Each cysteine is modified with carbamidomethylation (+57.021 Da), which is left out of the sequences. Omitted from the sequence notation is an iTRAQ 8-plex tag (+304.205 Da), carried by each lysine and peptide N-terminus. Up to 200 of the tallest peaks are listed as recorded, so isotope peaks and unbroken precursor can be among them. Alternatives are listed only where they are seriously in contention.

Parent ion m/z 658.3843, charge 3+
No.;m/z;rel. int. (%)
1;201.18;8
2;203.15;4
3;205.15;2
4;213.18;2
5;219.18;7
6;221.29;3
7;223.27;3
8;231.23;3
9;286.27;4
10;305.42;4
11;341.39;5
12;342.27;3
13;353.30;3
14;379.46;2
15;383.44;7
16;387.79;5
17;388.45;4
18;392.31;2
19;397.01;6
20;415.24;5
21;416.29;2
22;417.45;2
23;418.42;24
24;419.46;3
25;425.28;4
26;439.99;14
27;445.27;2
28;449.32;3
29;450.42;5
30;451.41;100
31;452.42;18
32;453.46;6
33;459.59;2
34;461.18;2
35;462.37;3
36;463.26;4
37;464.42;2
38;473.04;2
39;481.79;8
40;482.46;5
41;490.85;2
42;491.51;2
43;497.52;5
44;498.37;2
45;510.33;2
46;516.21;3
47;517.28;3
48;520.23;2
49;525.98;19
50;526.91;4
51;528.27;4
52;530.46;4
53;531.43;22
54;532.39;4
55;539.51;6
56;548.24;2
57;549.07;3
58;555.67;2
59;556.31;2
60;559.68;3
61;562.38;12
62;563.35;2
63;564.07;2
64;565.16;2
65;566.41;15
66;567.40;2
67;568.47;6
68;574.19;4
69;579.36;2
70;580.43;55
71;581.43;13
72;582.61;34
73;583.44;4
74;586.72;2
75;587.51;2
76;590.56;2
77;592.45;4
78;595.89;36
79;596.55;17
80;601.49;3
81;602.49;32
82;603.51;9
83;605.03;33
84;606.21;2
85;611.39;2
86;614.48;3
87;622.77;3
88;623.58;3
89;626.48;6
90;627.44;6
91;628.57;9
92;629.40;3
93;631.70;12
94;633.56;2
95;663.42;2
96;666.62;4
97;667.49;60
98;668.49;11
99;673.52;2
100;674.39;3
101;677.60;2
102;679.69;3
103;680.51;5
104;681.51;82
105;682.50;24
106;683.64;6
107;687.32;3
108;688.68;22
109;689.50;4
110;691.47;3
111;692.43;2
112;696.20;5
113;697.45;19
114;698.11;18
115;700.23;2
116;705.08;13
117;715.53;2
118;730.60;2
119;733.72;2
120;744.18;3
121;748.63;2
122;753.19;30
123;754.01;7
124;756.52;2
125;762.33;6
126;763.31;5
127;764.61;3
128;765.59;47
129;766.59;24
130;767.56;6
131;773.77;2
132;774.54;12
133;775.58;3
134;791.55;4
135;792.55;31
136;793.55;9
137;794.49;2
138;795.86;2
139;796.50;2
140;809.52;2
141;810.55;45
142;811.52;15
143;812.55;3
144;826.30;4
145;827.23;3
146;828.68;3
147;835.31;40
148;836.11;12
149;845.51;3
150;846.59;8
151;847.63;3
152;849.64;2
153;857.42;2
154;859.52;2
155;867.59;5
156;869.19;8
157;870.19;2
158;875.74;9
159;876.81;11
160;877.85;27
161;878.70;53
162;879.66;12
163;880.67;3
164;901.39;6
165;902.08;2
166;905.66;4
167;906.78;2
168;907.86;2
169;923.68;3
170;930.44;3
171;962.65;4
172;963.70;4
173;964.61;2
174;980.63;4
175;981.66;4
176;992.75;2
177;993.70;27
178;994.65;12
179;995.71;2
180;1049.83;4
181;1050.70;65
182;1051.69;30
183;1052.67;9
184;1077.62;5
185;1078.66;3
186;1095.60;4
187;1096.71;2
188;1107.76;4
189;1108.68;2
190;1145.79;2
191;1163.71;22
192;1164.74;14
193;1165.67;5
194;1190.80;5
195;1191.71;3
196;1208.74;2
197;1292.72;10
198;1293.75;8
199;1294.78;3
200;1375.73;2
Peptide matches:
1) ILAYIDGLETEK: 99%
Modifications: only the fixed ones
Formula: C76[13C]14H149N19[15N]2O27
Calculated mass: 1972.1342 Da
Cleavage: one end was not made by the enzyme
Residues whose order the peaks leave open: none
Ion assignments: 451.41 is y1+, 681.51 is y3+, 1050.70 is b7+, 580.43 is y2+, 878.70 is b5+, 765.59 is b4+, 810.55 is y4+, 582.61 is b8++, 605.03 is y8++, 602.49 is b3+, 792.55 is y4-H2O+, 753.19 is b11-H2O++, 1051.69 is b7+ M+1, 993.70 is b6+, 766.59 is b4+ M+1, 418.42 is b1+, 682.50 is y3+ M+1, 688.68 is b10-H2O++, 1163.71 is b8+, 531.43 is b2+, 525.98 is b7++, 697.45 is b10++, 452.42 is y1+ M+1, 811.52 is y4+ M+1, 1164.74 is b8+ M+1, 439.99 is b5++, 581.43 is y2+ M+1, 994.65 is b6+ M+1, 562.38 is y2-H2O+, 879.66 is b5+ M+1, 1292.72 is b9+, 603.51 is b3+ M+1, 1293.75 is b9+ M+1, 980.63 is y6+, 905.66 is y5-H2O+, 532.39 is b2+ M+1, 1095.60 is y7+, 419.46 is b1+ M+1, 923.68 is y5+, 563.35 is y2-H2O+ M+1, 1208.74 is y8+, 906.78 is y5-H2O+ M+1, 1096.71 is y7+ M+1

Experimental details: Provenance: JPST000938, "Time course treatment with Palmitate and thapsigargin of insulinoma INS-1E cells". Sample source (organism): Rattus rattus. Conditions of this sample: material: INS-1E insulinoma cells; strain: INS-1E. The proteins underwent trypsin digestion. Peptides were fragmented with CID and the spectra were recorded on LTQ Orbitrap Velos. The fragment scans are low resolution (about ±0.5 m/z).